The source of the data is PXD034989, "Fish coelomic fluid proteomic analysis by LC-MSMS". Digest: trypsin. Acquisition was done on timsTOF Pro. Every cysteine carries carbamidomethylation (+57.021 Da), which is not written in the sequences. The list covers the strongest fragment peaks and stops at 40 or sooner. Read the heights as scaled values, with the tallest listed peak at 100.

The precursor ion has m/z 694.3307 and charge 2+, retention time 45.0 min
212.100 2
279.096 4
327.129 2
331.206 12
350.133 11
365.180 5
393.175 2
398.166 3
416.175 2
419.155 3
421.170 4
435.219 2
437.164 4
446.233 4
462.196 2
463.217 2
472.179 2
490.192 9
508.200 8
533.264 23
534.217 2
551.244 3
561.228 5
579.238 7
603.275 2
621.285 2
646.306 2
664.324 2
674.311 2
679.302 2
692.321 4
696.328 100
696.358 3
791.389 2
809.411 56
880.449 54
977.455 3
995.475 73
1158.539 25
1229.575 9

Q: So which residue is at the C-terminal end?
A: Arginine, R.

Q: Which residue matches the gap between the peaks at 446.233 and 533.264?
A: Observed difference: 87.031. Matching residue: serine (S). Residue mass: 87.032.

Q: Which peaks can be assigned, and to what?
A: y3 +GVR at 331.206, y4 +D at 446.233, y5 +S at 533.264, y6 +Y at 696.328, y7 +I at 809.411, y8 +A at 880.449, y9 +D at 995.475, y10 +Y at 1158.539, y11 +A at 1229.575, b4 at 393.175, b5 +D at 508.200, b6 +A at 579.238, b7 +I at 692.321, y6-NH3 at 679.302, y9-H2O at 977.455, b3-H2O at 212.100, b5-H2O at 490.192, b6-H2O at 561.228, b7-H2O at 674.311, a4 at 365.180, a6 at 551.244, a7 at 664.324, int YD at 279.096, int AYD at 350.133, int AYDA at 421.170, int AIYS at 435.219, int SAYD at 437.164, int YDAI at 463.217

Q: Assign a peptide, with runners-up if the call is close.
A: ASAYDAIYSDGVR, confident

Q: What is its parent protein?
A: Complement C3-like isoform X1 (LOC113049778, A0A6P6KAT0, Carassius auratus), residues 821 to 833; it is shared, with other genes numbering 1.